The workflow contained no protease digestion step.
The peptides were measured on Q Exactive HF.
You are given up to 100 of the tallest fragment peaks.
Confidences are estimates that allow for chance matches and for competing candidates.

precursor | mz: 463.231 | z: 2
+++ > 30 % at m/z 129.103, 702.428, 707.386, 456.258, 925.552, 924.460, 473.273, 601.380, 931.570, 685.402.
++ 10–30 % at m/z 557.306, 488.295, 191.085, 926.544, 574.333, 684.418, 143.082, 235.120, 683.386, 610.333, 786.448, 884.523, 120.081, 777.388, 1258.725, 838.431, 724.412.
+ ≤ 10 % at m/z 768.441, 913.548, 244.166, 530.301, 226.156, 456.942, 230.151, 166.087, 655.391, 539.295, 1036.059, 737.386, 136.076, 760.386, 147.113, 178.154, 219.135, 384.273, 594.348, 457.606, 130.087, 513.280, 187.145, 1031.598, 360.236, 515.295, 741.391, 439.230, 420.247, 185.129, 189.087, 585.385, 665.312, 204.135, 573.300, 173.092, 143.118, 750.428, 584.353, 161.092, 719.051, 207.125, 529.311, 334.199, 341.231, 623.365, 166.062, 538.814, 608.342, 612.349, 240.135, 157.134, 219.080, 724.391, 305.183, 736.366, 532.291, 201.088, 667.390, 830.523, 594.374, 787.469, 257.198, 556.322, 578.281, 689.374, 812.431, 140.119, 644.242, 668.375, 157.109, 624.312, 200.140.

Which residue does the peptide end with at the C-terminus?
Residue: lysine (K).

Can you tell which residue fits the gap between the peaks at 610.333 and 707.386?
The gap comes to 97.053. The residue that fits is proline (P), residue mass 97.053.

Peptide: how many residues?
It contains 9 residues.

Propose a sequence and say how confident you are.
  SMPHPATGK | very high, 99%

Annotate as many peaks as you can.
129.103 y1-H2O, 130.087 y1-NH3, 147.113 y1, 191.085 a2, 204.135 y2, 219.080 b2, 305.183 y3, 473.273 y5, 610.333 y6, 689.374 y7-H2O, 707.386 y7, 838.431 y8

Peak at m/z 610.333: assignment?
Ion: y6. m/z: 610.333. Corresponds to the last 6 residues (HPATGK), charge 1+.

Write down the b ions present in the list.
b2.

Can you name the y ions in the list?
y1, y2, y3, y5, y6, y7 and y8.